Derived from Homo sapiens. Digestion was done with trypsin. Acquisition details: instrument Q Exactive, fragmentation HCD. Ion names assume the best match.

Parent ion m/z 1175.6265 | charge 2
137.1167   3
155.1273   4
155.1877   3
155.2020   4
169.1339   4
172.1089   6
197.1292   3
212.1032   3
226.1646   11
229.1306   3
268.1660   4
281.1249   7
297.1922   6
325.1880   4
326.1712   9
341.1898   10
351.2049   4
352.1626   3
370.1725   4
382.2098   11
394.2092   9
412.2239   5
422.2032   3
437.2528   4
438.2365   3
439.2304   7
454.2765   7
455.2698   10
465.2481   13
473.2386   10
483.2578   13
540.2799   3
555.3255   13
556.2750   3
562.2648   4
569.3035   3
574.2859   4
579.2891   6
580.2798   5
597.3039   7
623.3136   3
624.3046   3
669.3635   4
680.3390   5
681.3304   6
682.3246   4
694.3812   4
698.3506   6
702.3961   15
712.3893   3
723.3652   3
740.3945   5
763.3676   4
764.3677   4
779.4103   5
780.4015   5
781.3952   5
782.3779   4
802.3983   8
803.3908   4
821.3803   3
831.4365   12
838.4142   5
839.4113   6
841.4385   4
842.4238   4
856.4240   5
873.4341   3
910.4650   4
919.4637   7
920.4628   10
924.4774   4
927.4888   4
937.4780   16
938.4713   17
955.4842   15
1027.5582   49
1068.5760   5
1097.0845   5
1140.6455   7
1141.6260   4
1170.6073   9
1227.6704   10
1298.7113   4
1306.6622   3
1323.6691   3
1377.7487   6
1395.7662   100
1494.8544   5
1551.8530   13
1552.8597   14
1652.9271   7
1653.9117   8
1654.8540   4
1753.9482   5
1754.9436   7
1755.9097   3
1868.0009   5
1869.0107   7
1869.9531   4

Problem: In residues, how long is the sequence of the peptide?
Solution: It contains 24 residues.

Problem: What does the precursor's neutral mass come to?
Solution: First m/z − 1.00728, then × 2: 2349.238 Da.

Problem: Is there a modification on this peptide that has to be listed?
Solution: Yes, it is modified: a heavy SILAC label on K24.

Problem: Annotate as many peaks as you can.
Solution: 137.1167 [y1-H2O], 155.1273 [y1], 169.1339 [VP-CO internal], 197.1292 [VP internal], 212.1032 [GPG internal], 226.1646 [y2], 268.1660 [PGL internal], 325.1880 [GPGL internal], 326.1712 [PVE internal], 341.1898 [y3], 352.1626 [b5-H2O], 370.1725 [b5], 382.2098 [PGLN internal], 437.2528 [y4-NH3], 454.2765 [y4], 465.2481 [b6-H2O], 473.2386 [PVEF internal], 483.2578 [b6], 555.3255 [y5], 569.3035 [a7], 574.2859 [PVEFT internal], 579.2891 [b7-H2O], 580.2798 [b7-NH3], 597.3039 [b7], 680.3390 [b8-H2O], 681.3304 [b8-NH3], 698.3506 [b8], 702.3961 [y6], 781.3952 [b9-H2O], 782.3779 [b9-NH3], 831.4365 [y7], 838.4142 [b10-H2O], 839.4113 [b10-H2O+i], 856.4240 [b10], 927.4888 [a11], 937.4780 [b11-H2O], 938.4713 [b11-NH3], 955.4842 [b11], 1027.5582 [y9], 1140.6455 [y10], 1227.6704 [y11], 1298.7113 [y12], 1306.6622 [b15-NH3], 1377.7487 [y13-H2O], 1395.7662 [y13], 1494.8544 [y14], 1551.8530 [y15], 1552.8597 [y15+i], 1652.9271 [y16], 1753.9482 [y17], 1754.9436 [y17+i], 1868.0009 [y18], 1869.0107 [y18+i]

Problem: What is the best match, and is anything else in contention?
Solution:
1. ASGPGLNTTGVPASLPVEFTIDAK(+8.01) | 99%

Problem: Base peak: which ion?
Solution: The ion observed at m/z 1395.7662 is y13. It represents the last 13 residues (PASLPVEFTIDAK), charge 1+.

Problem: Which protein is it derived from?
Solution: Filamin-A (FLNA, P21333), residues 1550 to 1573.